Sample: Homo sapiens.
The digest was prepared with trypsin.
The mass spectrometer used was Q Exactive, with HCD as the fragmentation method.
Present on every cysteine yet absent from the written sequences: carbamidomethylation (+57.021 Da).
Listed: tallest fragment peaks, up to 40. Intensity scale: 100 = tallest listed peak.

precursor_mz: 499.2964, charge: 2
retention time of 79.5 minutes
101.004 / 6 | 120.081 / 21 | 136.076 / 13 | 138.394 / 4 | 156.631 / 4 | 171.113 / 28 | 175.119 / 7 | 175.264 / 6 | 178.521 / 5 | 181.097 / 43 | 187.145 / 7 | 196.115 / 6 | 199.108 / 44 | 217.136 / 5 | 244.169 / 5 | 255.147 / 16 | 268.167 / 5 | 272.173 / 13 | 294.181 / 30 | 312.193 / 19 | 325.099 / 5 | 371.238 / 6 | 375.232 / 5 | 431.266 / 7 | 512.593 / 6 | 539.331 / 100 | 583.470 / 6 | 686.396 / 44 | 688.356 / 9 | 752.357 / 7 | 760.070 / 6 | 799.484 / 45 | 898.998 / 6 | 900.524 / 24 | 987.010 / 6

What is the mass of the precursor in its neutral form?
In daltons, 996.578, from (m/z − 1.00728) × 2.

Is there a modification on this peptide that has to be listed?
No reportable modification.

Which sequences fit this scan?
PTLFPAVPR
Confidence in the match: 0.99

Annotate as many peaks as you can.
120.081 = imm F; 171.113 = a2; 175.119 = y1; 181.097 = b2-H2O; 199.108 = b2; 255.147 = y2-NH3; 268.167 = int. PAV; 272.173 = y2; 294.181 = b3-H2O; 312.193 = b3; 371.238 = y3; 539.331 = y5; 686.396 = y6; 799.484 = y7; 900.524 = y8

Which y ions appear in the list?
y1, y2, y3, y5, y6, y7 and y8.

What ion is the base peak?
For m/z 539.331, the assignment is y5: the last 5 residues (PAVPR), charge 1+.

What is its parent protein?
Long-chain-fatty-acid--CoA ligase 5 (ACSL5, Q9ULC5), residues 345 to 353.

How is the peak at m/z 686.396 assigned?
The signal at m/z 686.396 corresponds to y6, namely the last 6 residues (FPAVPR), charge 1+.